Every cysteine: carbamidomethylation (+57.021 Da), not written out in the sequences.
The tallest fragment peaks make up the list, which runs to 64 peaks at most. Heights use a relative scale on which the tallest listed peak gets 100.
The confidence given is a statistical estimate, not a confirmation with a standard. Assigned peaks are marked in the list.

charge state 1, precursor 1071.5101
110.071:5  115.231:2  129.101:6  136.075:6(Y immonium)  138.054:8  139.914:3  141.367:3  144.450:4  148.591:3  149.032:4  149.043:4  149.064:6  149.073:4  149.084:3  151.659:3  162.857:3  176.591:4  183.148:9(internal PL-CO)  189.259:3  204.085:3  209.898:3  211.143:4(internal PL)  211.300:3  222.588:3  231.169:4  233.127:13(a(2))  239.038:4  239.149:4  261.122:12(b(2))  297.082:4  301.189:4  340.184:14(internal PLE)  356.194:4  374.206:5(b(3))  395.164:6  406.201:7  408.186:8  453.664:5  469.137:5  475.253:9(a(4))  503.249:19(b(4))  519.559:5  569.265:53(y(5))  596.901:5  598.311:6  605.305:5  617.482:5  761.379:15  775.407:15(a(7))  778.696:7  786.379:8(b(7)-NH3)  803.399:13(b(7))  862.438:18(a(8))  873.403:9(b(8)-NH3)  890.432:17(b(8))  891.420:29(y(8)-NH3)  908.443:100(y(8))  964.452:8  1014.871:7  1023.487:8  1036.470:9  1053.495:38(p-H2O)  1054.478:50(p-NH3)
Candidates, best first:
1. YPLEGSRSY	99%
Mods: none
Precursor mass error: -0.4 ppm
Explained intensity: 67%
Bonds covered: 6 of 8
From protein: Suppressor of cytokine signaling 6 (SOCS6, O14544)
Position in protein: 232-240
Observed mass: 1070.503 Da

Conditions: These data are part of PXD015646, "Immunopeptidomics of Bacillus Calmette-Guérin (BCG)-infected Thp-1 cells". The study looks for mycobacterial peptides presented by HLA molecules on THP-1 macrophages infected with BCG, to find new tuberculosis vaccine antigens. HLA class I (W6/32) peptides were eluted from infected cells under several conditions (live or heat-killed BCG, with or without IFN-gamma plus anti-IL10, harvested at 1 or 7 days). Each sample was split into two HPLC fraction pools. Proteolytic digestion was not part of the sample preparation. Instrument: Orbitrap Fusion Lumos.